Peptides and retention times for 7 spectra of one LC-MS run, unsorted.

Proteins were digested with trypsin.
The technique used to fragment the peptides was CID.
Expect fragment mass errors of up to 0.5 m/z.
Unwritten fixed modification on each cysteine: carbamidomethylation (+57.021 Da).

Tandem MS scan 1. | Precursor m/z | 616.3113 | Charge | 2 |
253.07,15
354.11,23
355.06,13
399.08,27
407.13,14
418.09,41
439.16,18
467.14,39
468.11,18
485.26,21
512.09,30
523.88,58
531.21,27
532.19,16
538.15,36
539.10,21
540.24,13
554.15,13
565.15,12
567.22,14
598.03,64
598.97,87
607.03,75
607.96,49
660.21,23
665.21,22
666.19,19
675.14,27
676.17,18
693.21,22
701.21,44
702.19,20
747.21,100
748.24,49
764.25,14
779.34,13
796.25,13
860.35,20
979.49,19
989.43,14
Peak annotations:
y3 +NER	418.09
y4 +L	531.21
y5 +E	660.21
y6 +S	747.21
y7 +I	860.35
y8 +E	989.43
b4	485.26
b6 +SE	701.21
b3-H2O	354.11
b4-H2O	467.14
b5-H2O	554.15
b7-H2O	796.25
precursor-H2O^2+	607.03
b6 M+1	702.19
y6 M+1	748.24
First choice: ELEISELNER - 0.99
tR = 43.7 min

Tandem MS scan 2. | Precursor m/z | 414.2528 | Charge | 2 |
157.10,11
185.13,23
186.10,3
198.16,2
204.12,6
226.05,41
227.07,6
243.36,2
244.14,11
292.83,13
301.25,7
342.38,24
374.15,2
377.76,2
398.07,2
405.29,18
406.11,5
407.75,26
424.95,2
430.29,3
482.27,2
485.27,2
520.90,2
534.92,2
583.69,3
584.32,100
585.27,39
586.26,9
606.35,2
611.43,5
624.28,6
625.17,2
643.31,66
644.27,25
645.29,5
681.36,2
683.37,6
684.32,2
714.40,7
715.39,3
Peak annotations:
y2 +GK	204.12
y4 +GI	374.15
y6 +PI	584.32
y6^2+	292.83
y7 +V	683.37
y7^2+	342.38
b7	624.28
b8 +G	681.36
b3-H2O	226.05
b7-H2O	606.35
b3 or y5^2+	244.14
precursor-H2O^2+	405.29
y6 M+1	585.27
b7 M+1	625.17
y7 M+1	684.32
First choice: GSVPIGIGK - 0.85 / LAGGVAVIQ - 0.10
Another sequence also explains some of the peaks.
tR = 31.0 min

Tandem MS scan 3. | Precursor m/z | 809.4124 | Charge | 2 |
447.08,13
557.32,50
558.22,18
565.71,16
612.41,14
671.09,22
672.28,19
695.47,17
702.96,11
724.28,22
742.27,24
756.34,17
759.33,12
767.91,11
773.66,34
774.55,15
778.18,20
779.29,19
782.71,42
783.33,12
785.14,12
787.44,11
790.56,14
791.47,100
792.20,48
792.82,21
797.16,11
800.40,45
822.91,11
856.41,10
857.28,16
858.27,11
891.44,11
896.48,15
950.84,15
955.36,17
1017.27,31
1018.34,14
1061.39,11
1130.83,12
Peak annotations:
y5	557.32
y6 +N	671.09
y7 +A	742.27
y8 +D	857.28
y9 +C	1017.27
y10^2+ +I	565.71
b10	1061.39
y13^2+ or y7-H2O	724.28
precursor-H2O^2+	800.40
y5 M+1	558.22
y9 M+1	1018.34
First choice: VATTDICDANPSLLK - 0.99
tR = 47.2 min

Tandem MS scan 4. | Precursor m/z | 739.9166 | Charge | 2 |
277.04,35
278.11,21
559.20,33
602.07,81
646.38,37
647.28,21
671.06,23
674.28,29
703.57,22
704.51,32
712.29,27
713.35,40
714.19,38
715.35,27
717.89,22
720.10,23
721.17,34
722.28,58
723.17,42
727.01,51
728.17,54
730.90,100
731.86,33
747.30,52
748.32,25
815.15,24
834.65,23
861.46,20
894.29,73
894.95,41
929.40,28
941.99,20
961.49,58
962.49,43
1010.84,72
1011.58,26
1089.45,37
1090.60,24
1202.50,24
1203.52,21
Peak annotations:
y4	559.20
y5 +S	646.38
y6 +T	747.30
y8 +TL	961.49
y9 +Q	1089.45
b2 +FE	277.04
b7-H2O	815.15
y10^2+ or b5-NH3	602.07
y10 or b10-NH3	1202.50
precursor-H2O^2+	730.90
y5 M+1	647.28
y6 M+1	748.32
y8 M+1	962.49
y9 M+1	1090.60
First choice: FEIQTLTSWLLK - 0.99
tR = 88.0 min

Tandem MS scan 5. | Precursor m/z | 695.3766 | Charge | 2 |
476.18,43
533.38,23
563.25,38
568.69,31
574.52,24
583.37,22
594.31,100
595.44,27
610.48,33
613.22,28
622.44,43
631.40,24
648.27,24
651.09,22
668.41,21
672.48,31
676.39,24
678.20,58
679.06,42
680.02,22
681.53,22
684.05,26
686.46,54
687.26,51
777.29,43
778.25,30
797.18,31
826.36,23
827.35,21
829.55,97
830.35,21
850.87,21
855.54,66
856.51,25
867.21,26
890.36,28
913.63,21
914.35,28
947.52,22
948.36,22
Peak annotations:
y4	476.18
y5 +S	563.25
y6 +L	676.39
y7 +T	777.29
y8 +L	890.36
y9 +G	947.52
b6	613.22
b9 +TLS	914.35
precursor-H2O^2+	686.46
First choice: AEELGLTLSSIEK - 0.99
tR = 56.9 min

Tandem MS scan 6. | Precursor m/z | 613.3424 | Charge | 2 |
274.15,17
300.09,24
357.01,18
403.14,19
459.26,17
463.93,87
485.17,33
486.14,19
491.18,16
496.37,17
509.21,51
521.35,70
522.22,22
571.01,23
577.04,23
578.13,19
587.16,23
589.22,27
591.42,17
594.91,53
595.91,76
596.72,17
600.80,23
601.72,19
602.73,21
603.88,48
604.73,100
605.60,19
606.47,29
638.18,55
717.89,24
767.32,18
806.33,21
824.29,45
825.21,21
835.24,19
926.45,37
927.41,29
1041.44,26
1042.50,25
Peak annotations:
y4	459.26
y8	926.45
y8^2+	463.93
y9 +D	1041.44
y9^2+	521.35
b3 +AID	300.09
b6 +PQL	638.18
b7 +E	767.32
precursor-H2O^2+	604.73
First choice: AIDPQLEVVNK - 0.98
tR = 39.3 min

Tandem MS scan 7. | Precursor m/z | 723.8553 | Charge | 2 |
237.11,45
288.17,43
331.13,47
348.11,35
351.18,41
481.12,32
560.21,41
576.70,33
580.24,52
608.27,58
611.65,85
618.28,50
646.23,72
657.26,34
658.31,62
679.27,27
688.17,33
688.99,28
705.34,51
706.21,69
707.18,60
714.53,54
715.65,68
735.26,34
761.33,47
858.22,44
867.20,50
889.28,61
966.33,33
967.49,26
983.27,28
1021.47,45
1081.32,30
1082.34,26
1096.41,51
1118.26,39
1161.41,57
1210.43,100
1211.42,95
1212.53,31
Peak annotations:
y3 +FGK	351.18
y8	867.20
y9 +V	966.33
y10 +D	1081.32
y11 +E	1210.43
b2 +HV	237.11
b4 +ED	481.12
b5 +V	580.24
b9	983.27
b10 +I	1096.41
b3-H2O	348.11
precursor-H2O^2+	714.53
y10 M+1	1082.34
y11 M+1	1211.42
First choice: HVEDVCSGVIFGK - 0.99
tR = 39.2 min